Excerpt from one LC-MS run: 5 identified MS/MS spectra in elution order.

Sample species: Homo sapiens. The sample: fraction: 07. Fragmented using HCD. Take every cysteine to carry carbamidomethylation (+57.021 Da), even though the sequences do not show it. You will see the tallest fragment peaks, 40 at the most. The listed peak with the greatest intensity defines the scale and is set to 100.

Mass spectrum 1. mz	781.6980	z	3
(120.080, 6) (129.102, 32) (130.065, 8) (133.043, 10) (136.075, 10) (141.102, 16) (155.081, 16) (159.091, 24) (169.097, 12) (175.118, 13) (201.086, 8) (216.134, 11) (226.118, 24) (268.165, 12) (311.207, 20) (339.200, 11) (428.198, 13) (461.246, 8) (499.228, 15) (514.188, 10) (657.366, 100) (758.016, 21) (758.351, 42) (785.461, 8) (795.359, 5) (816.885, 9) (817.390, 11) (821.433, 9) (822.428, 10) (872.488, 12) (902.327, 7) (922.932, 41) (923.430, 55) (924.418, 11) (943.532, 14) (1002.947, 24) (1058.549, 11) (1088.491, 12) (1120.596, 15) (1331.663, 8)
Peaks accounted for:
175.12  y1 +R
461.25  y4 +TNA
657.37  y6 +PV
785.46  y7 +K
872.49  y8 +S
943.53  y9 +A
1058.55  y10 +D
1331.66  y12 +SW
816.89  y14++ +WD
922.93  y16++ +PD
1002.95  y17++ +C
758.02  y20+++ +PGL
169.10  b2 +AP
226.12  b3 +G
339.20  b4 +L
499.23  b5 +C
141.10  a2
311.21  a4
155.08  internal PG
216.13  internal SK
268.17  internal PGL
428.20  internal PGLC
514.19  internal PDWD
133.04  Imm-C(cam)
159.09  Imm-W
758.35  y20+++ isotope
817.39  y14++ isotope
923.43  y16++ isotope
Candidate peptides:
1. APGLCPDWDSWDASKPVTNAR (high, 99%)
Explained intensity: 81%

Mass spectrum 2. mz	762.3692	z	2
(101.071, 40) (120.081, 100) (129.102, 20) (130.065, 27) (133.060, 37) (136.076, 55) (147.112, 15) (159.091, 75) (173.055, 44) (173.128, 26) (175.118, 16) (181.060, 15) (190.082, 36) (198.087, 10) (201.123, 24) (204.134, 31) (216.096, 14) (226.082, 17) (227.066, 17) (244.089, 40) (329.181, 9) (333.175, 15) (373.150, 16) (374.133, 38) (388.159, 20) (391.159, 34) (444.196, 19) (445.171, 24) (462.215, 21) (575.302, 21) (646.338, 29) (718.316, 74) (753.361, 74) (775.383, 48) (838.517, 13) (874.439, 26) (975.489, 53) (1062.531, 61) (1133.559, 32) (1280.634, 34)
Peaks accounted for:
147.11  y1 +K
204.13  y2 +G
333.18  y3 +E
462.22  y4 +E
575.30  y5 +L
646.34  y6 +A
775.38  y7 +E
874.44  y8 +V
975.49  y9 +T
1133.56  y11 +AS
1280.63  y12 +F
244.09  b2 +QD
391.16  b3 +F
129.10  y1-H2O
226.08  b2-H2O
227.07  b2-NH3
373.15  b3-H2O
374.13  b3-NH3
444.20  b4-H2O
445.17  b4-NH3
101.07  a1
216.10  a2
753.36  parent-H2O++
173.13  internal TV-CO
201.12  internal TV
120.08  Imm-F
Candidate peptides:
1. QDFASTVEALEEGK (high, 99%)
Explained intensity: 63%

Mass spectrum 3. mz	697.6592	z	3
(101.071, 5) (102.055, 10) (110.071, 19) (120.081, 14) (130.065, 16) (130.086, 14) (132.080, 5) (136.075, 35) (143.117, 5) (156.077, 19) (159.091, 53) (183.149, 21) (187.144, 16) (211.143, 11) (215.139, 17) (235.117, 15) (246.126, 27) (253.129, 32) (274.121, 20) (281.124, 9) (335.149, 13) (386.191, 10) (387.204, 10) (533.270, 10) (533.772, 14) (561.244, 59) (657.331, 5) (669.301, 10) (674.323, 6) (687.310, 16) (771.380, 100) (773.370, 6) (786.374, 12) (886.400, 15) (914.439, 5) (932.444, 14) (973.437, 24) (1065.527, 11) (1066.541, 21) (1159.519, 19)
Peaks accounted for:
335.15  y2 +CR
561.24  y4 +PE
281.12  y4++
674.32  y5 +L
771.38  y6 +P
386.19  y6++
886.40  y7 +D
973.44  y8 +S
1159.52  y9 +W
274.12  b2 +CL
387.20  b3 +I
932.44  b9
687.31  b7-H2O
786.37  b8-H2O
914.44  b9-H2O
246.13  a2
183.15  internal PL-CO
211.14  internal PL
101.07  Imm-Q
102.06  Imm-E
159.09  Imm-W
Candidate peptides:
1. CLISGSSVQWSDPLPECR (high, 99%)
Explained intensity: 62%

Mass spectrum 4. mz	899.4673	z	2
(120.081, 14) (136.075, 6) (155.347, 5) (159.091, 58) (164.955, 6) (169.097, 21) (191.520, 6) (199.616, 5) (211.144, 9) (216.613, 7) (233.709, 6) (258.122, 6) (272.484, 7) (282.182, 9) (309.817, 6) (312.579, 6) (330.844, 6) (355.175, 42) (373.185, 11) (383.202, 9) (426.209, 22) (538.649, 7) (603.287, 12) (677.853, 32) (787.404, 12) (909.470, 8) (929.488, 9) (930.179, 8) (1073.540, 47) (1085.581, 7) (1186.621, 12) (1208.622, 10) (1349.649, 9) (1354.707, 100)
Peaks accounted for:
383.20  y3 +HVQ
603.29  y5 +GY
787.40  y7 +AL
929.49  y9 +AA
1073.54  y11 +GS
1186.62  y12 +L
1354.71  y14 +PA
677.85  y14++
373.19  b3 +VSW
169.10  b2-H2O
355.18  b3-H2O
426.21  b4-H2O
258.12  internal WA
282.18  internal PAL
136.08  Imm-Y
159.09  Imm-W
Candidate peptides:
1. VSWAPALGSAAALGYHVQ (fairly high, 90%)
Explained intensity: 76%

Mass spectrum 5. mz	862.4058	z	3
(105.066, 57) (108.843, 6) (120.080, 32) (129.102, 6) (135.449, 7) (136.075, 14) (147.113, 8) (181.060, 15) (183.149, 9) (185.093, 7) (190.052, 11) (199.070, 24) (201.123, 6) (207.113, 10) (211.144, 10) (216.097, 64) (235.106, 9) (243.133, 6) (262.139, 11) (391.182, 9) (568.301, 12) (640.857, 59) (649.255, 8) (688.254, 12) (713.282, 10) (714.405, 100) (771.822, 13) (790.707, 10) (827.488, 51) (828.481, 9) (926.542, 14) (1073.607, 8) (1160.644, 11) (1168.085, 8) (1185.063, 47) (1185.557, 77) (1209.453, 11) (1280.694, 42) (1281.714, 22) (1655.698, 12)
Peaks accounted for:
147.11  y1 +K
262.14  y2 +D
391.18  y3 +E
714.41  y6 +PLL
827.49  y7 +L
926.54  y8 +V
1073.61  y9 +F
1160.64  y10 +S
1185.06  y20++
216.10  b2 +SQ
129.10  y1-H2O
199.07  b2-NH3
183.15  internal LP-CO
185.09  internal PS
207.11  internal SF-CO
211.14  internal LP
235.11  internal SF
243.13  internal LE
568.30  internal PLLED
688.25  internal PSDSWD
120.08  Imm-F
136.08  Imm-Y
1185.56  y20++ isotope
Candidate peptides:
1. SQPSDSWDKDYDSFVLPLLEDK isolated at M+1 (fairly high, 90%)
Explained intensity: 64%